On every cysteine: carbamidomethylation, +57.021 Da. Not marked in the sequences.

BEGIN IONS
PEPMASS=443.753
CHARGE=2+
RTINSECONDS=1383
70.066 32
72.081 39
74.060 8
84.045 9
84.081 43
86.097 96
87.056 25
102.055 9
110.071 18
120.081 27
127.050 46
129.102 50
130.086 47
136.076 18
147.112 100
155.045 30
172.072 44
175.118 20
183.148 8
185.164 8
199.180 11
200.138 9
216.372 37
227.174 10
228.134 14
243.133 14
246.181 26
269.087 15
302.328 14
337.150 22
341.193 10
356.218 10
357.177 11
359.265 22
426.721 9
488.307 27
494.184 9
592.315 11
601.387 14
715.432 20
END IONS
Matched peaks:
ion	m/z
imm V	72.081
imm E-18	84.045
imm K-17	84.081
imm L/I	86.097
imm N	87.056
imm E	102.055
y1-18	129.102
y1-17	130.086
y1	147.112
b2-17	155.045
b2	172.072
int(NL-28)	200.138
int(NL)	228.134
int(LE)	243.133
y2	246.181
b3-17	269.087
int(LEL)	356.218
int(NLE)	357.177
y3	359.265
y4	488.307
y5	601.387
y6	715.432
Match: GNNLELVK
Confidence in the match: almost certain
PTMs: none
Monoisotopic mass: 885.4920 Da
Share of listed intensity explained: 68%
Observed mass: 885.491 Da
Order not fixed by the main ion series: G1-N2

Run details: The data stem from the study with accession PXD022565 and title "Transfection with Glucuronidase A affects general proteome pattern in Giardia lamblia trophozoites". Source species: Giardia duodenalis assemblage B. The proteins were cleaved with trypsin. How were the spectra acquired? On Q Exactive HF, using HCD.